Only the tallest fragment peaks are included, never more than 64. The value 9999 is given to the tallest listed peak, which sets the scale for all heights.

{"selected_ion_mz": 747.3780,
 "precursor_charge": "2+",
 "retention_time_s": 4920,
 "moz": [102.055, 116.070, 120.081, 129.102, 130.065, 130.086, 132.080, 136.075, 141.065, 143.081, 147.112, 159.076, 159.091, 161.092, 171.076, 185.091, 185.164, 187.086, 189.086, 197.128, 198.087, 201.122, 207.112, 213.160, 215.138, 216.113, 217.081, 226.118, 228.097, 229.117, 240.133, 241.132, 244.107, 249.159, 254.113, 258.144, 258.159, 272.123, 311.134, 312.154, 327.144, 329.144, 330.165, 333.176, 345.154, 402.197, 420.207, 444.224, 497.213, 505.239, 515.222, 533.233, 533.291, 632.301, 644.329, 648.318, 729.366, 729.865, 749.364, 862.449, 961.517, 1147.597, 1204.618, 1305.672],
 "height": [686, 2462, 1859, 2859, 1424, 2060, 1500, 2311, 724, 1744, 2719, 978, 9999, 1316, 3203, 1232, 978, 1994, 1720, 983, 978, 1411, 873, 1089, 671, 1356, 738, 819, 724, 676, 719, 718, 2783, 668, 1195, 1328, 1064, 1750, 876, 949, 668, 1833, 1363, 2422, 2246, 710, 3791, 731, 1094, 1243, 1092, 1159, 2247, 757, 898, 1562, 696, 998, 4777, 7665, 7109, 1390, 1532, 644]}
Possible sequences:
#1 STTGWVLTDLSGEK (0.99)
PTMs: none; Theoretical neutral mass: 1492.7409 Da; Precursor error: +0.3 ppm; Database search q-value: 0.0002
Peaks accounted for: immonium W 159.091; y8 862.449; y9 961.517; y7 749.364; y4 420.207; b2-18 171.076; y1-18 129.102; internal-GW 244.107; y1 147.112; y3 333.176; y5 533.291; internal-TGW 345.154; y1-17 130.086; b4-18 329.144; b3-18 272.123; b2 189.086; y6 648.318; y11 1204.618; internal-LS 201.122; y10 1147.597; internal-LTD 330.165; internal-GW-28 216.113; y2-18 258.144; a2 161.092; a5 505.239; b5 533.233; b5-18 515.222; internal-VL 213.160; internal-LT-18 197.128; internal-VL-28 185.164; internal-TG 159.076; internal-LTD-18 312.154; y12-18^2 644.329; b6 632.301; internal-TD 217.081; internal-TGWV 444.224; internal-TG-18 141.065; y4-18 402.197; immonium E 102.055; internal-DL 229.117; internal-LT 215.138; internal-TGW-18 327.144; y12 1305.672

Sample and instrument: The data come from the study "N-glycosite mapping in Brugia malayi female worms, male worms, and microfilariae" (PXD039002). The sample was obtained from Brugia malayi. Conditions of this sample: material: microfilariae; time: microfilariae; treatment: PNGase F deglycosylation in 18O water; extract: total tryptic peptides (no enrichment). The peptides come from proteins digested with trypsin. For these measurements the instrument was Q Exactive and fragmentation was done by HCD.